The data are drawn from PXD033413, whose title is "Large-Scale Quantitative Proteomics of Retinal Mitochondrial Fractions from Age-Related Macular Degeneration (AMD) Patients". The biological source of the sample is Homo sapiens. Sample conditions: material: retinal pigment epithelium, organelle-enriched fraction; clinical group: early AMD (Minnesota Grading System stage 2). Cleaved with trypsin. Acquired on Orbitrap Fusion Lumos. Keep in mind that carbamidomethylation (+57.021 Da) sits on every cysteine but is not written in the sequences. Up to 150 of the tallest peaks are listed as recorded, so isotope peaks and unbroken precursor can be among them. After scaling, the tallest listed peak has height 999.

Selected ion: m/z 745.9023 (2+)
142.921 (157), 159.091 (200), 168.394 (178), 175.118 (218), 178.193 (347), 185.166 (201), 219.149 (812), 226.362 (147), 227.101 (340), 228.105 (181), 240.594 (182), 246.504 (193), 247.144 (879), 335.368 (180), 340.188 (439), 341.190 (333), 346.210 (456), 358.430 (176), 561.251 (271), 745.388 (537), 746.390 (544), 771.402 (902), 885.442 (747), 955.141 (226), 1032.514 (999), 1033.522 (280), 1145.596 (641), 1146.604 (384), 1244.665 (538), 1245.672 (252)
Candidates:
1) FVVLFNPLEQER (0.99)
PTMs: none | Chemical formula: C70H107N17O19 | Calculated mass: 1489.7929 Da | Precursor error: -1.9 ppm | Bond coverage: 6 of 11 | Taxon: Homo sapiens | Observed mass: 1489.790 Da
Annotated peaks: y8 (1032.514); y6 (771.402); b2 (247.144); a2 (219.149); y7 (885.442); y9 (1145.596); y10 (1244.665); b3 (346.210); int. PLE (340.188); y9 M+1 (1146.604); y8 M+1 (1033.522); y10 M+1 (1245.672); y1 (175.118)